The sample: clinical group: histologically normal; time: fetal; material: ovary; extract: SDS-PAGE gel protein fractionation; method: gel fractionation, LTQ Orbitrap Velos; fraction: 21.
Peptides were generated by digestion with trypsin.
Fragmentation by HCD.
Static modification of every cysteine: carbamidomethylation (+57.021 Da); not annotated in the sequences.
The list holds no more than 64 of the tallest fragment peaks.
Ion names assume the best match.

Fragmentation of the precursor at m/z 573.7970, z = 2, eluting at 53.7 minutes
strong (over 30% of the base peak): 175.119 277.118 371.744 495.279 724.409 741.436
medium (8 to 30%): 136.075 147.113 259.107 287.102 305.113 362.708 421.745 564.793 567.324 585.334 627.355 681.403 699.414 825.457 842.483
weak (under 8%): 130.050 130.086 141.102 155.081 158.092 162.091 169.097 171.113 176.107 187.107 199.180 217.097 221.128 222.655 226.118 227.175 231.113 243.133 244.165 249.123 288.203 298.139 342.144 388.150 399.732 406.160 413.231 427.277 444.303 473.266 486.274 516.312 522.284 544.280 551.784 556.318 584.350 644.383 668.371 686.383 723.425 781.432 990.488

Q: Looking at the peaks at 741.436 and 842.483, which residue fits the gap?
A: A residue mass of 101.048, that of threonine (T), matches the observed gap of 101.047.

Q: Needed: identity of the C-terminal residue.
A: That is arginine (R).

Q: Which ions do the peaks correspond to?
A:
* 175.119 = y1
* 444.303 = y3
* 644.383 = y5
* 741.436 = y6
* 842.483 = y7
* 421.745 = y7++
* 495.279 = y8++
* 305.113 = b2
* 406.160 = b3
* 158.092 = y1-NH3
* 427.277 = y3-NH3
* 556.318 = y4-NH3
* 627.355 = y5-NH3
* 723.425 = y6-H2O
* 724.409 = y6-NH3
* 362.708 = y6-NH3++
* 825.457 = y7-NH3
* 413.231 = y7-NH3++
* 486.274 = y8-H2O++
* 287.102 = b2-H2O
* 388.150 = b3-H2O
* 130.050 = a1
* 277.118 = a2
* 564.793 = prec-H2O++
* 141.102 = internal PA-CO
* 169.097 = internal PA
* 221.128 = internal FT-CO
* 231.113 = internal FT-H2O
* 243.133 = internal EL
* 249.123 = internal FT
* 298.139 = internal PAE
* 567.324 = internal PAELR

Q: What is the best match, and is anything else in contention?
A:
1) (ac)-DFTPAELRR | confident